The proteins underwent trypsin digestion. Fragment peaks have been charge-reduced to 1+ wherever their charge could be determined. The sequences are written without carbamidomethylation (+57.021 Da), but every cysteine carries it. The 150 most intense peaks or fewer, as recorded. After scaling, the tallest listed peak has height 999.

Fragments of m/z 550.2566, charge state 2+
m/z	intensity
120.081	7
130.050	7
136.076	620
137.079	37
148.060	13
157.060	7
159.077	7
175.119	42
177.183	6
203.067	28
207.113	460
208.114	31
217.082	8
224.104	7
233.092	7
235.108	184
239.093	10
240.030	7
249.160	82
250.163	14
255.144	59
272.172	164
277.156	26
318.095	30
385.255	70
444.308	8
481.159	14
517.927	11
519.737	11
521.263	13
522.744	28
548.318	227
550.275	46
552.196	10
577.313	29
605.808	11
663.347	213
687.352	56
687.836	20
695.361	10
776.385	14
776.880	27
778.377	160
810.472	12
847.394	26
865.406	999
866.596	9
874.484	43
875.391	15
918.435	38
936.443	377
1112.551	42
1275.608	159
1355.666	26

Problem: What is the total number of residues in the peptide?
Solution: It contains 9 residues.

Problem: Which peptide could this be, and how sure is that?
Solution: YASDDYIPR, 0.99

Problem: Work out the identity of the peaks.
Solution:
* 136.076 = imm(Y)
* 137.079 = imm(Y) iso1
* 159.077 = int(AS)
* 175.119 = y(1)
* 203.067 = int(SD)
* 207.113 = a(2)
* 208.114 = a(2) iso1
* 235.108 = b(2)
* 249.160 = int(YI-CO)
* 250.163 = int(YI-CO) iso1
* 255.144 = y(2)-NH3
* 272.172 = y(2)
* 277.156 = int(YI)
* 318.095 = int(SDD)
* 385.255 = y(3)
* 481.159 = int(SDDY)
* 548.318 = y(4)
* 552.196 = b(5)
* 663.347 = y(5)
* 778.377 = y(6)
* 847.394 = y(7)-H2O
* 865.406 = y(7)
* 918.435 = y(8)-H2O
* 936.443 = y(8)

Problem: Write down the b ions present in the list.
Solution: b2 and b5.

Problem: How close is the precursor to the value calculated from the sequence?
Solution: By calculation the m/z is 550.2564, which means an error of +0.4 ppm.